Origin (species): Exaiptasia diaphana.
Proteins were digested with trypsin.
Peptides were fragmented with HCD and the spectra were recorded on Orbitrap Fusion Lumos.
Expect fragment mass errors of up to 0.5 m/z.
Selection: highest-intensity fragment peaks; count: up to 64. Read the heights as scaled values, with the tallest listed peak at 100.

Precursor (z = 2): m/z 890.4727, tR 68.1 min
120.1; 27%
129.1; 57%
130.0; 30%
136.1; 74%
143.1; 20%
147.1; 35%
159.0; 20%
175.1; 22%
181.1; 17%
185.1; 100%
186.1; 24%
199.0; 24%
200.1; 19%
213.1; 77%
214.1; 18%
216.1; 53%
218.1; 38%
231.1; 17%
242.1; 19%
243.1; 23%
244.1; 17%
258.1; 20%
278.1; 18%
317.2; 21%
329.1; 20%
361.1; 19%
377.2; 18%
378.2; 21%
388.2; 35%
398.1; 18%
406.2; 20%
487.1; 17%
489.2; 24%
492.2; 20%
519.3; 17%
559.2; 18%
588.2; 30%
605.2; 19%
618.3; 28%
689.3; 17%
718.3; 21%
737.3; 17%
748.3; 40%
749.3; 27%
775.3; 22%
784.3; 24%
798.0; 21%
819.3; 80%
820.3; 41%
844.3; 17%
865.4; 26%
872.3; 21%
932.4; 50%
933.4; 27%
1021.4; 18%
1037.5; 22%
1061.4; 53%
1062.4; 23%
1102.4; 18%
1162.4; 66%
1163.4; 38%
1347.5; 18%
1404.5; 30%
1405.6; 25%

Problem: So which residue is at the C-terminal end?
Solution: K, lysine.

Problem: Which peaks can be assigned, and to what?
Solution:
a2+	185.1
y8+	819.3
b2+	213.1
imm. Y	136.1
y11+	1162.4
y1-H2O+	129.1
y10+	1061.4
y9+	932.4
y8+ isotope	820.3
y7+	748.3
y11+ isotope	1163.4
y2+	218.1
y4+	388.2
y1+	147.1
y15+	1404.5
y6+	588.2
b7+	618.3
y9+ isotope	933.4
y15+ isotope	1405.6
y16++	784.3
y10+ isotope	1062.4
y3+	317.2
y14+	1347.5
a6+	519.3

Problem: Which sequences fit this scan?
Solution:
#1 IVYGGGATEIAC[Carbamidomethyl]SLAVAK (prob. 99%)

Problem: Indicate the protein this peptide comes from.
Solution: Chaperonin containing TCP1 subunit 5 (A0A913YCZ5), residues 153 to 170.

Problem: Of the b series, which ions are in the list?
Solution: b2 and b7.

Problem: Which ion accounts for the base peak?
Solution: The peak at m/z 185.1 comes from a2+, that is, the first 2 residues (IV), charge 1+, minus CO.

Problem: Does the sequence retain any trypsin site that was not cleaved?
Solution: There are none.